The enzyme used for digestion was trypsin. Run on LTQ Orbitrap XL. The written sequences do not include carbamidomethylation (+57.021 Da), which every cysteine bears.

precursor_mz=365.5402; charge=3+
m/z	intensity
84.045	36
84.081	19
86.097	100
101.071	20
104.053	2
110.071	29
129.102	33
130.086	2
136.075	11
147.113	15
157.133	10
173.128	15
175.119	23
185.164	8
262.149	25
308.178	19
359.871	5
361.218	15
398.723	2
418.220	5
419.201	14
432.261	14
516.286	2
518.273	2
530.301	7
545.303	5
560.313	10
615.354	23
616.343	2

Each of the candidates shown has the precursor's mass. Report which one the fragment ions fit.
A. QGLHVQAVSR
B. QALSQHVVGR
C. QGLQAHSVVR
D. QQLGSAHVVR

The answer is A. Matching the b and y ions to the spectrum gives 5 for A, 1 for B, 2 for C and 1 for D.

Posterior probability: 99%
Peak identities: 175.119 is y1, 262.149 is y2, 361.218 is y3, 560.313 is y5, 398.723 is y7^2, 418.220 is b4-H2O, 419.201 is b4-NH3, 518.273 is b5-NH3, 101.071 is a1, 84.045 is Q-NH3 immonium, 86.097 is L/I immonium, 110.071 is H immonium